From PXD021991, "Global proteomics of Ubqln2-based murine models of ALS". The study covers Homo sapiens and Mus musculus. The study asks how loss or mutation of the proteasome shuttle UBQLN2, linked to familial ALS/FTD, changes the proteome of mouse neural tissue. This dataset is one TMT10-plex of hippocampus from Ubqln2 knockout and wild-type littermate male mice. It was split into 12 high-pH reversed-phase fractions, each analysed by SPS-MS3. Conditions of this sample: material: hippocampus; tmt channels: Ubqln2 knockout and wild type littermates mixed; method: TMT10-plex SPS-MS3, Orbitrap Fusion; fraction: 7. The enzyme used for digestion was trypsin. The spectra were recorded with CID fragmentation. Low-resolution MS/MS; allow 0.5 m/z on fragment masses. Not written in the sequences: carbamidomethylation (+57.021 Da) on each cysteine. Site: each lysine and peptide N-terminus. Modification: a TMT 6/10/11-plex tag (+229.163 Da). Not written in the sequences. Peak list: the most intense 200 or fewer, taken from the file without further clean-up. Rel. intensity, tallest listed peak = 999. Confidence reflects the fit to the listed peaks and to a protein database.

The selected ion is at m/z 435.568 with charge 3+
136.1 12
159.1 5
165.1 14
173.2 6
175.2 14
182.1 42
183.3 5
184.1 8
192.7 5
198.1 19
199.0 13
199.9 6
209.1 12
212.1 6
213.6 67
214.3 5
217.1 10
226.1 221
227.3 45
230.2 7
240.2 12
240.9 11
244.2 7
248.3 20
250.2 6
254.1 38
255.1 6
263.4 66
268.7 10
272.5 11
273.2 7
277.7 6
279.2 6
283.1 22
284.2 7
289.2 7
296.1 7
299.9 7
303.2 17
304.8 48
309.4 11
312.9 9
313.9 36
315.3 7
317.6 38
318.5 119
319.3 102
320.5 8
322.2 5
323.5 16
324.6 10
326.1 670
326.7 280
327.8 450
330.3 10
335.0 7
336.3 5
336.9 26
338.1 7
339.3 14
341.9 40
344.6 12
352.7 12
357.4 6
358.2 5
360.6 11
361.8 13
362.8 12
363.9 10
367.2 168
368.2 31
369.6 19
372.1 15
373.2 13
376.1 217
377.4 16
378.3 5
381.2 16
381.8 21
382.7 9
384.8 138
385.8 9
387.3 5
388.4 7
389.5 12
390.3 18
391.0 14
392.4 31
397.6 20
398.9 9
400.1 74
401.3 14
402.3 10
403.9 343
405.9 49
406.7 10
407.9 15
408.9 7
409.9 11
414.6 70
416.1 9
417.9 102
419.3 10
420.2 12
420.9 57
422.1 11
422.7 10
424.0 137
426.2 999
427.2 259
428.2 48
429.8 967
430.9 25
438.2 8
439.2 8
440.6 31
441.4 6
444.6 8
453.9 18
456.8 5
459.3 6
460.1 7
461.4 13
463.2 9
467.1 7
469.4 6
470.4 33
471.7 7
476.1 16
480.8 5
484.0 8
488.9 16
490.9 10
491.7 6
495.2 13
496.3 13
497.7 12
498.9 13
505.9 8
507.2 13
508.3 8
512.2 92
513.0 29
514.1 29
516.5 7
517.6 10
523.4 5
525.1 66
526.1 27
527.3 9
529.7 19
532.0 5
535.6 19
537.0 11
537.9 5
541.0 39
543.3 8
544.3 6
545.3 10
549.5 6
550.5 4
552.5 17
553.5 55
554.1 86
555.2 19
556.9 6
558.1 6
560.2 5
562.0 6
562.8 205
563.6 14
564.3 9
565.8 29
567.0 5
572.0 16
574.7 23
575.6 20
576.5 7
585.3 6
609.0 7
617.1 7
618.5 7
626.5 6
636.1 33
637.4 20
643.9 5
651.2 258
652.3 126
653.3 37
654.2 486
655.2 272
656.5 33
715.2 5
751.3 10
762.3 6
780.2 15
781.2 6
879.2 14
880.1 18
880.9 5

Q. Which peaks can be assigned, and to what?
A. y6++ 326.1, b4++ 327.8, b1 367.2, b1 13C 368.2, b5++ 376.1, y4 426.2, y4 13C 427.2, parent-H2O+++ 429.8, b3 525.1, b3 13C 526.1, y5 554.1, y5 13C 555.2, b9++ 565.8, y6 651.2, y6 13C 652.3, b4 654.2, b4 13C 655.2

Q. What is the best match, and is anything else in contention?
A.
- HASEPQPGPR [firm, 99%]

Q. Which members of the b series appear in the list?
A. b1, b3, b4, b5 and b9.

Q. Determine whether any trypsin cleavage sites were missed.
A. None.

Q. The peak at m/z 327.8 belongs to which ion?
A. m/z 327.8 is assigned as b4++, that is, the first 4 residues (HASE), charge 2+.